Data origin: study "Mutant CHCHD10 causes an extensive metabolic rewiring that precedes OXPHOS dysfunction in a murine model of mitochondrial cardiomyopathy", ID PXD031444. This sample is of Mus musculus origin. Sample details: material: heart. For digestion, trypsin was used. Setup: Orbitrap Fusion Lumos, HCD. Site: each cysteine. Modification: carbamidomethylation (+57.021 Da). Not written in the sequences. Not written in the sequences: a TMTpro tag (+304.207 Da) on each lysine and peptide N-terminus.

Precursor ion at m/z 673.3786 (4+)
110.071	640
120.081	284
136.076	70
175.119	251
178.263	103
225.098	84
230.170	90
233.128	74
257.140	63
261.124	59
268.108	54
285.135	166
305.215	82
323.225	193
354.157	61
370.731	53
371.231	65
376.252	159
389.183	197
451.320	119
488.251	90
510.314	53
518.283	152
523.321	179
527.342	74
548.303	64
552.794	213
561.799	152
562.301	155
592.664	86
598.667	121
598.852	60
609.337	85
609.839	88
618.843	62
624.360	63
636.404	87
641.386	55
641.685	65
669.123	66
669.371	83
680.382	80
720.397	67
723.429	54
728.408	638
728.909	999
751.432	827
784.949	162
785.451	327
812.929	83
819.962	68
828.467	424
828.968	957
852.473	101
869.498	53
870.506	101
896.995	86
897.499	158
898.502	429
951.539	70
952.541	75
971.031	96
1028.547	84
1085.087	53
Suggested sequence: AFLDFHSLPYQVVEVNPVRR
Chance of being right: 99%
Other candidates: none close
Mods: only the fixed ones; Molecular formula: C119[13C]7H193N31[15N]2O32; Theoretical neutral mass: 2689.4665 Da; Mass error: +7.0 ppm; Share of listed intensity explained: 73%; Bonds covered: 13 of 19; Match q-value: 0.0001; Source protein: Prostaglandin E synthase 2 (Ptges2, Q8BWM0); Position in protein: 117-136; Order taken from the database: P9-V13, P17-R19
Assignments: 175.119: y1, 527.342: y4, 641.386: y5, 370.731: y6^2+, 869.498: y7, 728.408: y12^2+, 784.949: y13^2+, 828.467: y14^2+, 896.995: y15^2+, 376.252: b1, 523.321: b2, 636.404: b3, 751.432: b4, 898.502: b5, 518.283: b6^2+, 561.799: b7^2+, 510.314: y4-17, 624.360: y5-17, 723.429: y6-17, 852.473: y7-17, 951.539: y8-17, 552.794: b7-18^2+, 609.337: b8-18^2+, 870.506: a5, 669.123: prec-17^4+, 897.499: prec^3+, 225.098: HS internal, 233.128: PY-28 internal, 257.140: FH-28 internal, 261.124: PY internal, 285.135: FH internal, 389.183: PYQ internal, 488.251: PYQV internal, 110.071: imm H, 120.081: imm F, 136.076: imm Y, 305.215: tag ion, 562.301: b7^2+ iso1, 609.839: b8-18^2+ iso1, 669.371: prec-17^4+ iso1, 728.909: y12^2+ iso1, 952.541: y8-17 iso1